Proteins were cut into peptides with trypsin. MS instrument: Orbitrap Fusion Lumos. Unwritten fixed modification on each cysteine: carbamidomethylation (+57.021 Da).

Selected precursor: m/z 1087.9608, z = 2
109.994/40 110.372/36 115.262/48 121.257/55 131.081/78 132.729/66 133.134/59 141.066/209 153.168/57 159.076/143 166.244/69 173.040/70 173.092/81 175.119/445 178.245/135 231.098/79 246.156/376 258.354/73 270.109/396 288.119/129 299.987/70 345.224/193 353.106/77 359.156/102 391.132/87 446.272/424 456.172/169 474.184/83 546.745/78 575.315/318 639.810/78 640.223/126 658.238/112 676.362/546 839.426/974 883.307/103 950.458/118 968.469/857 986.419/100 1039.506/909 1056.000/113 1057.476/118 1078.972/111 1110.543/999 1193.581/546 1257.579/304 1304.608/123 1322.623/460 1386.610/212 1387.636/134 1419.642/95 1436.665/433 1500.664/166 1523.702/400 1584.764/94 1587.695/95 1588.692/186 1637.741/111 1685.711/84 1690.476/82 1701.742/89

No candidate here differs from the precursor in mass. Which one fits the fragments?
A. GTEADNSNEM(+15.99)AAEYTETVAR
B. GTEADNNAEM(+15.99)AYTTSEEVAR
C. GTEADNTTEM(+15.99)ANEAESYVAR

Best fit: A

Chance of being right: 99%
Fragment ions: 175.119 y1+ +R | 246.156 y2+ +A | 345.224 y3+ +V | 446.272 y4+ +T | 575.315 y5+ +E | 676.362 y6+ +T | 839.426 y7+ +Y | 968.469 y8+ +E | 1039.506 y9+ +A | 1110.543 y10+ +A | 1257.579 y11+ +M(+15.99) | 1386.610 y12+ +E | 1500.664 y13+ +N | 1587.695 y14+ +S | 1701.742 y15+ +N | 159.076 b2+ +GT | 288.119 b3+ +E | 359.156 b4+ +A | 474.184 b5+ +D | 950.458 y8-H2O+ | 1193.581 y11-CH4SO+ | 1322.623 y12-CH4SO+ | 1436.665 y13-CH4SO+ | 1523.702 y14-CH4SO+ | 1637.741 y15-CH4SO+ | 141.066 b2-H2O+ | 270.109 b3-H2O+ | 456.172 b5-H2O+ | 658.238 b7-NH3+ | 131.081 a2+ | 231.098 int TE